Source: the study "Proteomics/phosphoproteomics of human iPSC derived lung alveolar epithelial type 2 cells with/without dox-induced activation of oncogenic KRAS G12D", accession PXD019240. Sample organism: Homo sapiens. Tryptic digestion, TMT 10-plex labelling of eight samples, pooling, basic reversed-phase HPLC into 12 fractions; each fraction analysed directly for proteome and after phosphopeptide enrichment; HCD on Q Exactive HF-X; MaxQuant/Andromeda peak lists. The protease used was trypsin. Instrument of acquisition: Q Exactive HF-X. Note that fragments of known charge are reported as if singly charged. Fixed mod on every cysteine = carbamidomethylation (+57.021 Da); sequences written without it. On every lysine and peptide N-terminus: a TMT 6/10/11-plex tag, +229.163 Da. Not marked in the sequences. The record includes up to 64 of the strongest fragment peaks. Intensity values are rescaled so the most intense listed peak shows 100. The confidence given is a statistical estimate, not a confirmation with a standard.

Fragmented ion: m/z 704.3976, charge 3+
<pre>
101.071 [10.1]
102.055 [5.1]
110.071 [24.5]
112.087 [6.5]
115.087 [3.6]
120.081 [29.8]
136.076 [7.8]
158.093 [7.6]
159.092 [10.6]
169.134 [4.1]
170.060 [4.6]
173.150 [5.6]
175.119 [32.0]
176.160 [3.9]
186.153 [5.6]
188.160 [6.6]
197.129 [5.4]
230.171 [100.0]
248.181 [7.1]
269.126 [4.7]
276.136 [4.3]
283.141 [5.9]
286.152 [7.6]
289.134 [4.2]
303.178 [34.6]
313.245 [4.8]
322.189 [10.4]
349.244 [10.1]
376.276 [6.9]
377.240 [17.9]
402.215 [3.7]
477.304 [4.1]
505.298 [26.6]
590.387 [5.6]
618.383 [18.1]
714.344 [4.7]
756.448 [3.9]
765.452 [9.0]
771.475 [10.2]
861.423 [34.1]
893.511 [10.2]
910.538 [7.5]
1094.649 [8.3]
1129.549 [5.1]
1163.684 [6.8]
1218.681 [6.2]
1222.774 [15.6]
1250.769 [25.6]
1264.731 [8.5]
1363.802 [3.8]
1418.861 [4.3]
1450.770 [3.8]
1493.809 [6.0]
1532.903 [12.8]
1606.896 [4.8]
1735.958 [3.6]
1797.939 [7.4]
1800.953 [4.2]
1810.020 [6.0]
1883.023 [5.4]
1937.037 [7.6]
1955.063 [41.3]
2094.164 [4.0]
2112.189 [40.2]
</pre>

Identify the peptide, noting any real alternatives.
FQLFQKPANFEQR
P(correct): 0.99

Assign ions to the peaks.
230.17: intact tag, 303.18: y2, 861.42: y7, 175.12: y1, 120.08: immonium F, 505.30: b2, 1250.77: b6, 618.38: b3, 377.24: b1, 1222.77: a6, 1532.90: b9, 893.51: b5, 349.24: a1, 101.07: immonium Q, 765.45: b4, 286.15: y2-NH3, 158.09: y1-NH3, 112.09: immonium R-NH3, 1218.68: y8, 1493.81: y10, 283.14: internal PAN, 590.39: a3, 102.06: immonium E, 1606.90: y11, 276.14: internal FQ, 1418.86: b8, 477.30: a2

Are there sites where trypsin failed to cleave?
No, none.

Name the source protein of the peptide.
Utrophin (UTRN, P46939), residues 1431 to 1443.